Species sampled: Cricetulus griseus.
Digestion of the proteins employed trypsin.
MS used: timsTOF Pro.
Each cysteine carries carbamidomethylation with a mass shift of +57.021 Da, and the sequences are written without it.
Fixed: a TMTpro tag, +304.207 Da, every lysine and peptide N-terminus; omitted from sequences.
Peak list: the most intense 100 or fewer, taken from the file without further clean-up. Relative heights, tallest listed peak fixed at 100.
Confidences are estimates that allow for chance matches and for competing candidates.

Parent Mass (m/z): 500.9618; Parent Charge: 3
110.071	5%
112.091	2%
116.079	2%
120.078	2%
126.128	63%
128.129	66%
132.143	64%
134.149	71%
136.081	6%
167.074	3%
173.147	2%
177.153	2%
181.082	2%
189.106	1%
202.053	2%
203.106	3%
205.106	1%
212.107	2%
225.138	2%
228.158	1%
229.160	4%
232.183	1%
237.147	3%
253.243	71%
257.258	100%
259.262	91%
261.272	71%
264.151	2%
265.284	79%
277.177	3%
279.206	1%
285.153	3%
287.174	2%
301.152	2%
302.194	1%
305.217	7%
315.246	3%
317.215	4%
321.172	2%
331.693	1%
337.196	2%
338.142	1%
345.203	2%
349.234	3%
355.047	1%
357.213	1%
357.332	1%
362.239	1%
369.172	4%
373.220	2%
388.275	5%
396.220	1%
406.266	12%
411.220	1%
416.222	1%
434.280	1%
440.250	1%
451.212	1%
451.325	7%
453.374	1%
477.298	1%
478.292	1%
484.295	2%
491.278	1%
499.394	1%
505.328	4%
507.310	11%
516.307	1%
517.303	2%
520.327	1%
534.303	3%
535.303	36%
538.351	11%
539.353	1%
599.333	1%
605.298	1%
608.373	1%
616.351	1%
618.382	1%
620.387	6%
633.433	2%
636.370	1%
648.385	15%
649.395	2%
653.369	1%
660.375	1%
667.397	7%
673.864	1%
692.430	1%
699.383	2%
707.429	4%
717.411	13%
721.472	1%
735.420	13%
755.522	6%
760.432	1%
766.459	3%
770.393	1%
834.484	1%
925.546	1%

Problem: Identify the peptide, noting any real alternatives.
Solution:
- TEISVESK [firm, 99%]

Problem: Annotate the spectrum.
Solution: {"126.128": "tag reporter", "128.129": "tag reporter", "132.143": "tag reporter", "134.149": "tag reporter", "406.266": "b1", "451.325": "y1", "507.310": "a2", "517.303": "b2-H2O", "535.303": "b2", "538.351": "y2", "539.353": "y2 isotope", "620.387": "a3", "648.385": "b3", "667.397": "y3", "707.429": "a4", "717.411": "b4-H2O", "735.420": "b4", "766.459": "y4", "834.484": "b5"}

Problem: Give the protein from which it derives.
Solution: Toll-like receptor 9 (Tlr9, A0A9J7GWG6), residues 164 to 171; the same sequence is also encoded elsewhere (other genes: 2).

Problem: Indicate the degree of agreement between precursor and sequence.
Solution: Using the theoretical m/z of 500.9637, one obtains an error of -3.8 ppm.

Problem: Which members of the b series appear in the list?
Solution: b1, b2, b3, b4 and b5.